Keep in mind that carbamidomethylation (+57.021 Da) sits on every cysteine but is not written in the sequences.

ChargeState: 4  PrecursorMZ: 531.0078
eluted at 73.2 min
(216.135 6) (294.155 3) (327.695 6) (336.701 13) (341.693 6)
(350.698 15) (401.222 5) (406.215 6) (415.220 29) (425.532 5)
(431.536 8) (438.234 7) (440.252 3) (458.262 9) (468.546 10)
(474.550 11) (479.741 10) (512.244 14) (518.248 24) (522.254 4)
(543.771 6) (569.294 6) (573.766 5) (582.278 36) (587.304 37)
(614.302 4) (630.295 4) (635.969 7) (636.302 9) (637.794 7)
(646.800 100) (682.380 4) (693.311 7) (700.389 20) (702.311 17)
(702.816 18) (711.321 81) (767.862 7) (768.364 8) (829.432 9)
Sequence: SKIEELEEQCSEINREK
Reliability: 0.99
Mods: only the fixed ones | Elemental formula: C86H145N25O35S | Calculated mass: 2120.0056 Da | Mass error: -1.6 ppm | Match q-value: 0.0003 | Observed mass: 2120.002 Da | Order not fixed by the main ion series: S1-K2, I3-E4, S11-K17
Assignments:
b2 216.135
b5++ 294.155
b6-H2O++ 341.693
b6++ 350.698
b7-H2O++ 406.215
b7++ 415.220
y10+++ 431.536
y7++ 438.234
b4-H2O 440.252
b4 458.262
y11+++ 474.550
b8++ 479.741
y12+++ 512.244
y8++ 518.248
b9++ 543.771
b5-H2O 569.294
y9-NH3++ 573.766
y9++ 582.278
b5 587.304
y15+++ 635.969
y15+++ iso1 636.302
y10-H2O++ 637.794
y10++ 646.800
b6-H2O 682.380
b6 700.389
y11-H2O++ 702.311
y11-H2O++ iso1 702.816
y11++ 711.321
y12++ 767.862
y12++ iso1 768.364
b7 829.432

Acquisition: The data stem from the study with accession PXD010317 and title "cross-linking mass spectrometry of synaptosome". The sample under study is from Mus musculus. The sample: run type: fraction series; strain: C57BL/6; material: hippocampus; extract: synaptosome fraction; treatment: DSSO cross-linking; fraction: SCX fraction 19. Protease used: trypsin. MS2 spectra: CID, acquired on LTQ Orbitrap Elite.